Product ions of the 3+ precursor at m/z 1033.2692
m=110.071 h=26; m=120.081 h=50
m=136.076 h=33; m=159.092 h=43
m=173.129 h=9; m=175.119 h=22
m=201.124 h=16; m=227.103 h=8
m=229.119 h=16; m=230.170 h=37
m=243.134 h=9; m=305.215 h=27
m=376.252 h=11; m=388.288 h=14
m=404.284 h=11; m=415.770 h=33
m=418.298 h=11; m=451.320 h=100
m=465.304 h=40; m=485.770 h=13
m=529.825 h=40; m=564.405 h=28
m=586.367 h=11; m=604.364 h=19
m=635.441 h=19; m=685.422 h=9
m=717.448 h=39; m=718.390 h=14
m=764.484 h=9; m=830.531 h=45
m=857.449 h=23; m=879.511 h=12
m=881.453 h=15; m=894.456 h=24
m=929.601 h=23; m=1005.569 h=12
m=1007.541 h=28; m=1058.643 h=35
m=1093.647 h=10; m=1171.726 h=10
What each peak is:
- y1+ +K(+304.21), 451.320
- y2+ +I, 564.405
- y3+ +A, 635.441
- y4+ +E, 764.484
- y5+ +D, 879.511
- y7+ +TL, 1093.647
- b1+ +(+304.21)-A, 376.252
- b3+ +VE, 604.364
- b4+ +L, 717.448
- b5+ +L, 830.531
- b6+ +V, 929.601
- b7+ +E, 1058.643
- b8+ +L, 1171.726
- int SL-CO, 173.129
- int SL, 201.124
- int VE, 229.119
- int EL, 243.134
- imm. F, 120.081
- cleaved tag, 305.215
Best hit: (+304.21)-AVELLVELASLQTSFVTLDEAIK(+304.21)
How sure: 99%
Alternatives: n/a
Mods: a TMTpro tag on the N-terminus and a TMTpro tag on K23
Calculated monoisotopic mass: 3096.7819 Da
Protein: V-type proton ATPase subunit D (ATP6V1D, Q9Y5K8)
Protein positions: 141-163
Organism: Homo sapiens
Neutral mass: 3096.786 Da
Order not fixed by the main ion series: V2-E3, A9-V16, T17-L18

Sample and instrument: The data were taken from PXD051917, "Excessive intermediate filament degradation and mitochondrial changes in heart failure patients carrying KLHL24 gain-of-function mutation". The sample was prepared from Homo sapiens. The digest was prepared with trypsin. How were the spectra acquired? On Orbitrap Exploris 480, using HCD.